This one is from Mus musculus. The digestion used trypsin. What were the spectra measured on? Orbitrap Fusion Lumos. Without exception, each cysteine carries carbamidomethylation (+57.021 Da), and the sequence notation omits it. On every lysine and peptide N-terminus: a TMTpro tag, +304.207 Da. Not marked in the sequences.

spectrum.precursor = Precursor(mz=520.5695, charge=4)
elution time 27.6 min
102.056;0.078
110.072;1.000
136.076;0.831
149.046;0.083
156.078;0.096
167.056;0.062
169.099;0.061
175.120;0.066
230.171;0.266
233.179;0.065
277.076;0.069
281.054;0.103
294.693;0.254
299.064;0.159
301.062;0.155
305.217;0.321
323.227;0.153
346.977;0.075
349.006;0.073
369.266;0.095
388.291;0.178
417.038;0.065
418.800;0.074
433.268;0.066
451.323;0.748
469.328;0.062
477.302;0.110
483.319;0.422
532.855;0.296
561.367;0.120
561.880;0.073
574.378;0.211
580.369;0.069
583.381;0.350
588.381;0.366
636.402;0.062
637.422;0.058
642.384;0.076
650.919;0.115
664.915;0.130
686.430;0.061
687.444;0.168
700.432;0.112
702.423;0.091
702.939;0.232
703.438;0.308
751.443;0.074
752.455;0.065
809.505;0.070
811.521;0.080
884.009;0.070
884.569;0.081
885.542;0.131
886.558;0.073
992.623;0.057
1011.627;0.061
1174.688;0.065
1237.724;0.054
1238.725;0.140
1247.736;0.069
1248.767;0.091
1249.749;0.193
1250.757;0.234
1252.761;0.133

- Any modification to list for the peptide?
  No, nothing to report.

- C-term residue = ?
  The residue is lysine (K).

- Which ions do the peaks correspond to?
  Imm-H (110.072), Imm-Y (136.076), y1 (451.323), b3(2+) (483.319), y2 (588.381), b5(2+) (583.381), tag ion (305.217), b4(2+) (532.855), y2(2+) (294.693), b5-H2O(2+) (574.378), b6(2+) (664.915), b1(2+) (369.266), Imm-E (102.056), y3 (751.443), b2(2+) (418.800)

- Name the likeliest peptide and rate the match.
  KVEVTYYHK (secure, 99%)

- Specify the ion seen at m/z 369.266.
  The ion b1(2+) gives the peak at m/z 369.266; it corresponds to the first residue (K), charge 2+.

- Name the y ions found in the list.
  y1, y2 and y3.

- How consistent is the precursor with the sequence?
  Referenced to the computed m/z of 520.5659, the error is +6.9 ppm.

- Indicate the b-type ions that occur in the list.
  b1, b2, b3, b4, b5 and b6.